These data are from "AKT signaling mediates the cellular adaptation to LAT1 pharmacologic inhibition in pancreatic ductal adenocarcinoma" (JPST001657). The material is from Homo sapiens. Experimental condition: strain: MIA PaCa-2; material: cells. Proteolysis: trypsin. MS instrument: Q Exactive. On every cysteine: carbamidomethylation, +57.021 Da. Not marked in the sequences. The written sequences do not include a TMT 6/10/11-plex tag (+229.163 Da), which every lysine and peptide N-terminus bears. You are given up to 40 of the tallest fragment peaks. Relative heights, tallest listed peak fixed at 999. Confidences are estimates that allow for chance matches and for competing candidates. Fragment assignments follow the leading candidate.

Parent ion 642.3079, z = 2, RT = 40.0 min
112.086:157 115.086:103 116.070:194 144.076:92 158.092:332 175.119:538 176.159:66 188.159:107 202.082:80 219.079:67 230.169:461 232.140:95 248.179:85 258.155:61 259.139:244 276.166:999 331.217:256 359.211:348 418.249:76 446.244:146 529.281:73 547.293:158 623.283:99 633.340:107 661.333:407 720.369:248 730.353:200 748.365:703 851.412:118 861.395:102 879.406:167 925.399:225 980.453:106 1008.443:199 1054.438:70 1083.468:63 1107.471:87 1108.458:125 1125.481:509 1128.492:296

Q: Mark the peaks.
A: y1 (175.119), y2 (276.166), y5 (623.283), y8 (925.399), b1 (359.211), b2 (446.244), b3 (547.293), b4 (661.333), b5 (748.365), b6 (879.406), b7 (1008.443), y1-NH3 (158.092), y2-H2O (258.155), y2-NH3 (259.139), b3-H2O (529.281), b5-H2O (730.353), b6-H2O (861.395), a1 (331.217), a2 (418.249), a4 (633.340), a5 (720.369), a6 (851.412), a7 (980.453), int(NS) (202.082), int(SM) (219.079), Imm-R-NH3 (112.086), cleaved tag (230.169)

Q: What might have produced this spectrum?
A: ESTNSMETR
Confidence in the match: 99%

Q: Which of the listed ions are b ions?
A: b1, b2, b3, b4, b5, b6 and b7.

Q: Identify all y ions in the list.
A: y1, y2, y5 and y8.